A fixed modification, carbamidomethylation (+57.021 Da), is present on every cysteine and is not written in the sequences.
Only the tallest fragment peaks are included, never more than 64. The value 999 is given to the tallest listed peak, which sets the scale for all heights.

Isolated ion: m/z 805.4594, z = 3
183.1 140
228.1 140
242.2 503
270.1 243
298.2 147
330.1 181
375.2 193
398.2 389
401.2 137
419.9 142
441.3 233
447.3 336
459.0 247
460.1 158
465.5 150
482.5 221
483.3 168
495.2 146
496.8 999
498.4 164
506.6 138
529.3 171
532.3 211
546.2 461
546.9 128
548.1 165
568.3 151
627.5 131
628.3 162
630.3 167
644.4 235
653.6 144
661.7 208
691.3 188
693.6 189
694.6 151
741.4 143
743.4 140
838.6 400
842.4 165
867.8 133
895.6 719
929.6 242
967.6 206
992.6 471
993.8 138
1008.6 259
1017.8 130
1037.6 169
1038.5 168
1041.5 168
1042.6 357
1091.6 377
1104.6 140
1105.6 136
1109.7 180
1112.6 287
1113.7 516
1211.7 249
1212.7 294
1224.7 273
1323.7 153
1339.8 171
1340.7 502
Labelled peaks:
401.2  y3
419.9  y7++
496.8  b9++
529.3  y4
546.2  b10++
628.3  y5
653.6  y18+++ or y12-H2O++
691.3  y19+++
693.6  b6
741.4  y6
838.6  y7
895.6  y8
992.6  b9
993.8  b9 iso1
1008.6  y9
1091.6  b10
1109.7  y20++
1224.7  y11
1323.7  y12
Matches:
  VPFIHVGNQVVSELGPIVQFVK(+8.01) (very strong, 99%)
Molecular formula: C108[13C]6H180N26[15N]2O29
Theoretical neutral mass: 2413.3613 Da
Precursor mass error: -2.0 ppm
Share of listed intensity explained: 37%
Bond coverage: 13 of 21
Protein: Metaxin-2 (MTX2, O75431)
Position in protein: 72-93
Protein's organism: Homo sapiens
Precursor neutral mass: 2413.356 Da
Residues whose order the peaks leave open: V1-P2, I4-V6, G7-Q9, S12-E13, F20-K22

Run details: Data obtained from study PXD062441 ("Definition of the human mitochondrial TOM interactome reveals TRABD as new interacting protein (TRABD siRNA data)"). Sample: Homo sapiens. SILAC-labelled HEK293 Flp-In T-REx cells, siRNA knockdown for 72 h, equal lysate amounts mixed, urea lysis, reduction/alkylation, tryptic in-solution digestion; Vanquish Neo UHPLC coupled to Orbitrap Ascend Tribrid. Conditions of this sample: strain: HEK293 Flp-In T-REx; material: whole cell lysate; medium: SILAC DMEM high glucose with 10% dialyzed FBS; time: 72 h after siRNA transfection; silac mix: TRABD siRNA versus non-targeting siRNA. Proteins were cut into peptides with trypsin. Instrument and fragmentation method: Orbitrap Ascend, HCD. Expect fragment mass errors of up to 0.5 m/z.